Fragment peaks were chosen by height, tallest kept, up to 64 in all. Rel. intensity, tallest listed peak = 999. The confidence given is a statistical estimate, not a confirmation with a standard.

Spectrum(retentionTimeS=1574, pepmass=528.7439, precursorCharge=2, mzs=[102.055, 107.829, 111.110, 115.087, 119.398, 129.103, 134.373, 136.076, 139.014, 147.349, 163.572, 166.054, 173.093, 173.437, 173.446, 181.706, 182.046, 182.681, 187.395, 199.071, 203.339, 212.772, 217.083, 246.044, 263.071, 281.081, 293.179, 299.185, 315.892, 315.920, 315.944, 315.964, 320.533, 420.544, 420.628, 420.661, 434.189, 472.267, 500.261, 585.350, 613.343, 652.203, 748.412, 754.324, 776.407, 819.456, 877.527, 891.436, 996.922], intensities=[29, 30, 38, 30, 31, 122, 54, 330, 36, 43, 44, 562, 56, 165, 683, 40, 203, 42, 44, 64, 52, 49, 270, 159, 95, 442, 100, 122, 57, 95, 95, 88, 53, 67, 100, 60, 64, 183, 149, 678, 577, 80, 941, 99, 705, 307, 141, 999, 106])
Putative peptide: AARNSLYDM[Oxidation], confident
Theoretical neutral mass: 1055.4706 Da | Precursor mass error: +2.5 ppm | Matched intensity: 64% | Bonds covered: 5 of 8 | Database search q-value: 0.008 | Source protein: RNA-binding protein 4 (RBM4, Q9BWF3) | Residues: 339-347 | Stretches of unproven order: A1-R3, N4-S5
Fragment assignments: 102.055 is y1-CH4SO+, 115.087 is a2+, 136.076 is imm Y, 166.054 is y1+, 217.083 is y2-CH4SO+, 263.071 is y2-H2O+, 281.081 is y2+, 299.185 is b3+, 472.267 is a5+, 500.261 is b5+, 585.350 is a6+, 613.343 is b6+, 748.412 is a7+, 776.407 is b7+, 891.436 is b8+

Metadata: Organism of origin: Homo sapiens. Cryomilled cells lysed in IGEPAL buffer; HLA-I complexes captured with W6/32 antibody, eluted with 10% acetic acid, RP-HPLC fractionated into 48 fractions concatenated to 10; nanoLC C18 Orbitrap Fusion DDA, HCD, no enzyme. Digestion protocol: none (no protease). Instrument: Orbitrap Fusion.